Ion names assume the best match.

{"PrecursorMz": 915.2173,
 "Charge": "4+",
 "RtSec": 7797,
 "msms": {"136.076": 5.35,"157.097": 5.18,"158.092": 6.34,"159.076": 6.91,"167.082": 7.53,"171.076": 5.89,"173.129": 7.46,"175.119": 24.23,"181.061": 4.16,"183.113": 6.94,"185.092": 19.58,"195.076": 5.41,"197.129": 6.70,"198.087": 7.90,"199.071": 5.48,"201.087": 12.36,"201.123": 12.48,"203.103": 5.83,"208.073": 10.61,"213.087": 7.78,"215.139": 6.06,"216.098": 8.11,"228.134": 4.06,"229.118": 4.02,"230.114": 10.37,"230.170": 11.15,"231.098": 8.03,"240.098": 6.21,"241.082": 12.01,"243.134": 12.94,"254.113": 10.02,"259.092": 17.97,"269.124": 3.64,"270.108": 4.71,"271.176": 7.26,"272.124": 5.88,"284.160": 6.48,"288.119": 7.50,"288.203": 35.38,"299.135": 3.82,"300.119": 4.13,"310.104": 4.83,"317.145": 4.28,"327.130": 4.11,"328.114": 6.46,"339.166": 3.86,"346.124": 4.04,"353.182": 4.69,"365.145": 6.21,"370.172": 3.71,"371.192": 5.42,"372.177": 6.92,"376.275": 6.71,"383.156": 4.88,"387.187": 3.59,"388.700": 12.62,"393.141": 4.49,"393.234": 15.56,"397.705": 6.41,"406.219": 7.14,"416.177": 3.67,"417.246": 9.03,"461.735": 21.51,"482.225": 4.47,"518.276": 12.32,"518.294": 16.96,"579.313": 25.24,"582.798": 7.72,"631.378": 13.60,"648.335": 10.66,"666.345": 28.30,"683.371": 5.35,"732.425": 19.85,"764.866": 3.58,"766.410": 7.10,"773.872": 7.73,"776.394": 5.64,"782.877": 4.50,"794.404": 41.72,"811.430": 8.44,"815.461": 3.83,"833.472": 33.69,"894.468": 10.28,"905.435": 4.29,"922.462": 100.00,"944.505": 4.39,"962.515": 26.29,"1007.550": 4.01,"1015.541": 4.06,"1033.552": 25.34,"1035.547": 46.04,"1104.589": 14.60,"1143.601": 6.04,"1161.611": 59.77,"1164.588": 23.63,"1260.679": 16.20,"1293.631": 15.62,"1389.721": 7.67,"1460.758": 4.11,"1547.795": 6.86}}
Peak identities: 136.076 [imm Y] | 157.097 [int(VG)] | 158.092 [y1-NH3+] | 159.076 [int(SA)] | 173.129 [int(TV-CO)] | 175.119 [y1+] | 183.113 [int(TV-H2O)] | 185.092 [int(TT-H2O)] | 197.129 [int(TL-H2O)] | 198.087 [int(SQ-H2O)] | 201.087 [int(AE)] | 201.123 [int(TV)] | 203.103 [int(TT)] | 213.087 [int(ET-H2O)] | 215.139 [int(TL)] | 216.098 [int(SQ)] | 228.134 [int(VGA)] | 229.118 [int(EV)] | 230.114 [int(TQ)] | 230.170 [intact tag] | 231.098 [int(ET)] | 241.082 [int(EE-H2O)] | 243.134 [int(IE)] | 254.113 [int(AAE-H2O)] | 259.092 [int(EE)] | 270.108 [int(SAE-H2O)] | 271.176 [y2-NH3+] | 272.124 [int(AAE)] | 288.119 [int(SAE)] | 288.203 [y2+] | 299.135 [int(TQS-H2O)] | 317.145 [int(TQS)] | 328.114 [int(EES-H2O)] | 346.124 [int(EES)] | 353.182 [int(QIE-H2O)] | 371.192 [int(QIE)] | 372.177 [int(IEE)] | 387.187 [int(SAEV)] | 393.234 [b1+] | 416.177 [int(QSAE)] | 417.246 [y3+] | 518.294 [y4+] | 579.313 [b2+] | 631.378 [y5+] | 648.335 [b3-H2O+] | 666.345 [b3+] | 732.425 [y6+] | 766.410 [a4+] | 776.394 [b4-H2O+] | 794.404 [b4+] | 815.461 [y7-H2O+] | 833.472 [y7+] | 894.468 [a5+] | 905.435 [b5-NH3+] | 922.462 [b5+] | 944.505 [y8-H2O+] | 962.515 [y8+] | 1007.550 [a6+] | 1015.541 [y9-H2O+] | 1033.552 [y9+] | 1035.547 [b6+] | 1104.589 [y10+] | 1143.601 [y11-H2O+] | 1161.611 [y11+] | 1164.588 [b7+] | 1260.679 [y12+] | 1293.631 [b8+] | 1389.721 [y13+] | 1460.758 [y14+] | 1547.795 [y15+]
Best match: [+229.1629]-YWSQQIEESTTVVTTQSAEVGAAETTLTELR
Est. probability: 99%
Mods: a TMT 6/10/11-plex tag on the N-terminus | Formula: C155[13C]4H254N39[15N]O58 | Calculated monoisotopic mass: 3656.8260 Da | Mass error: +3.8 ppm | Bond coverage: 23 of 30

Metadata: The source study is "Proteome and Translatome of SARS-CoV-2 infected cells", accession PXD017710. Taxon: Homo sapiens. Sample conditions: run type: fraction series; material: cells; fraction: 3. Digestion was done with trypsin. Instrument: Q Exactive HF; fragmentation: HCD.